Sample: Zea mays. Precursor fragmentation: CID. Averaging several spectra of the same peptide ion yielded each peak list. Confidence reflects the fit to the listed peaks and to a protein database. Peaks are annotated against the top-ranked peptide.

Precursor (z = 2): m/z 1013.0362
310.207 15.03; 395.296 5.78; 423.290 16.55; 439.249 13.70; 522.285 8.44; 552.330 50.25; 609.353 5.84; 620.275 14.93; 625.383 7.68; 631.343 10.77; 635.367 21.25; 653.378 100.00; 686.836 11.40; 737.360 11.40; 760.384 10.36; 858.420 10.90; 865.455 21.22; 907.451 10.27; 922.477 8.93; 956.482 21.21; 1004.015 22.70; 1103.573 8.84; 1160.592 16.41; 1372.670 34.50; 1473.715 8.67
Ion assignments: 631.34 (y6), 760.38 (y7), 907.45 (y8), 1103.57 (y10), 1160.59 (y11), 1372.67 (y13), 686.84 (y13++), 1473.72 (y14), 737.36 (y14++), 858.42 (y16++), 956.48 (y18++), 310.21 (b3), 423.29 (b4), 552.33 (b5), 653.38 (b6), 865.46 (b8), 922.48 (b9), 635.37 (b6-H2O), 395.30 (a4), 625.38 (a6), 1004.02 (prec-H2O++), 439.25 (int(PVLE))
Best hit: IPVLETPDGPVFESNAIAR, probability 99%
Formula: C91H145N23O29
Backbone bonds with an ion: 10 of 18
Order not shown by the fragments: P2-V3, P7-D8, P10-V11, S14-R19